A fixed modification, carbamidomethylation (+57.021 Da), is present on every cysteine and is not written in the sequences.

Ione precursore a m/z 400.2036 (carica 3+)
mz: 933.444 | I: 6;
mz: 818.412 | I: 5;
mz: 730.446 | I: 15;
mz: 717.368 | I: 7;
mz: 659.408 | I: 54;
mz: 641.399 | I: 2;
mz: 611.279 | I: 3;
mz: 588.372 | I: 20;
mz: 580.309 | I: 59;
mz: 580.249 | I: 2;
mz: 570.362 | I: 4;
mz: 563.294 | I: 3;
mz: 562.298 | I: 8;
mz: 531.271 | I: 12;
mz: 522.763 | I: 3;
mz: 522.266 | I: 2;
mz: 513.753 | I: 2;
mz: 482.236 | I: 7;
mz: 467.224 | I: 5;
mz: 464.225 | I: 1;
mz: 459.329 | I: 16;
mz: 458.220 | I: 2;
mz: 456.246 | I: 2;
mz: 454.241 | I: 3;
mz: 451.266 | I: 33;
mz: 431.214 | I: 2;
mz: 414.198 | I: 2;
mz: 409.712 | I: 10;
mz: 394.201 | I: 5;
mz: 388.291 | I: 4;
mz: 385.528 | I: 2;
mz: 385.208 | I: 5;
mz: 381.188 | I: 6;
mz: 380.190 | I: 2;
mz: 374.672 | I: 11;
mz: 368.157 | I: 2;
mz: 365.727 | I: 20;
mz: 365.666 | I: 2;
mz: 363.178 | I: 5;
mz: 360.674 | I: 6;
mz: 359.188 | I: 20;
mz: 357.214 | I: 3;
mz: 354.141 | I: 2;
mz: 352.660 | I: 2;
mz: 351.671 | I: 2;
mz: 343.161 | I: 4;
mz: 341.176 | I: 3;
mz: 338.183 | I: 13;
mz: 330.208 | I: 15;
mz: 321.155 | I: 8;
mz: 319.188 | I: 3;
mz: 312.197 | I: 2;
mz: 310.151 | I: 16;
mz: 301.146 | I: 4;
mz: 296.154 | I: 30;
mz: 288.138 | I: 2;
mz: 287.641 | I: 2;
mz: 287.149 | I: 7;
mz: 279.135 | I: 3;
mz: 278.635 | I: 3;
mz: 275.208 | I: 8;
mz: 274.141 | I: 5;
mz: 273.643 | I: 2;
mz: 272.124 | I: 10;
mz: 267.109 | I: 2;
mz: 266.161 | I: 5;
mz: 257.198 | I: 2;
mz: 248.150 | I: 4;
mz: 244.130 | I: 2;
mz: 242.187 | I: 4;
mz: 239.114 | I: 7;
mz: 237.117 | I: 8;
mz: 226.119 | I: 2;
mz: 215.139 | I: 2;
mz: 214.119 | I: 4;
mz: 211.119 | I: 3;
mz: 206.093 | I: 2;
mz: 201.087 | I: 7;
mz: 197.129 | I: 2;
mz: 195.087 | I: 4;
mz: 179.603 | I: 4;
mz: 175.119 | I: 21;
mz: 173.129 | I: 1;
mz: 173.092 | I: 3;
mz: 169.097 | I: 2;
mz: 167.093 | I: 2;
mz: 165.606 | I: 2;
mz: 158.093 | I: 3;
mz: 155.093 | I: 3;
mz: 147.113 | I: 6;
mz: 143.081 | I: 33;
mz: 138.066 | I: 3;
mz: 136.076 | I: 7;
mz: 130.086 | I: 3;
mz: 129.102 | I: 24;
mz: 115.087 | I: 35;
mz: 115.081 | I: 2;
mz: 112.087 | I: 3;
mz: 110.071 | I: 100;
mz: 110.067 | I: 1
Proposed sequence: HKDTHEIYR, probability 99%
Modified residues: none
Mass error: -0.1 ppm
Intensity explained: 50%
Precursor neutral mass: 1197.589 Da
Order taken from the database: none
Peaks accounted for: y1 175.119, y2 338.183, y3 451.266, y4 580.309, y5 717.368, y5++ 359.188, y6 818.412, y6++ 409.712, y7 933.444, y7++ 467.224, y8++ 531.271, b2 266.161, b3 381.188, b4 482.236, b5++ 310.151, b6++ 374.672, b7++ 431.214, y1-NH3 158.093, y2-NH3 321.155, y4-H2O 562.298, y7-H2O++ 458.220, y8-H2O++ 522.266, y8-NH3++ 522.763, b2-H2O 248.150, b3-H2O 363.178, b4-H2O 464.225, b5-H2O++ 301.146, b6-H2O++ 365.666, a4 454.241, p-H2O+++ 394.201, int(TH-CO) 211.119, int(TH) 239.114, int(KD) 244.130, int(HE) 267.109, int(DTH) 354.141, int(THE) 368.157, int(HEI) 380.190, imm(H) 110.071, imm(R-NH3) 112.087, imm(Y) 136.076

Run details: The proteins were cleaved with trypsin. Which instrument and fragmentation? Orbitrap Exploris 480 and HCD.